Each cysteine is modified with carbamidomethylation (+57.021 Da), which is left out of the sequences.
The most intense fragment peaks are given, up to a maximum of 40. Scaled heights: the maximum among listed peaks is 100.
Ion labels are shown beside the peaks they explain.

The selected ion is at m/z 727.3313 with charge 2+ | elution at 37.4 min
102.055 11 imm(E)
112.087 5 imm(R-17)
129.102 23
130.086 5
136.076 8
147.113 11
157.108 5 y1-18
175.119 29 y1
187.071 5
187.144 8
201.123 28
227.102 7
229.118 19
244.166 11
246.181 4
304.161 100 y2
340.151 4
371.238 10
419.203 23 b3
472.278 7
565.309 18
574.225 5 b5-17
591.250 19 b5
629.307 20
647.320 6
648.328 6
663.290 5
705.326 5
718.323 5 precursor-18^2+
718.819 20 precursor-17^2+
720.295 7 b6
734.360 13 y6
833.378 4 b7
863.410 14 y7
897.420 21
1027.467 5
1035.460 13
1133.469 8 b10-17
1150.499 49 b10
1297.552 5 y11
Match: RFDGDELTTDER - 98%
Monoisotopic mass: 1452.6481 Da
Intensity explained: 56%
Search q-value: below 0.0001
Protein: Zinc finger ZZ-type and EF-hand domain-containing protein 1 (ZZEF1, O43149)
Organism: Homo sapiens
Neutral mass: 1452.648 Da
Order not shown by the fragments: F2-D3, G4-D5, T8-D10

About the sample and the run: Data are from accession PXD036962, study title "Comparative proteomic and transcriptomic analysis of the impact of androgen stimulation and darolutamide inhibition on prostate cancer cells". The sample material stems from Homo sapiens. Experimental condition: strain: VCaP; material: prostate cancer cell line. Proteins were subjected to digestion with trypsin. Spectra from Q Exactive Plus, fragmentation method HCD.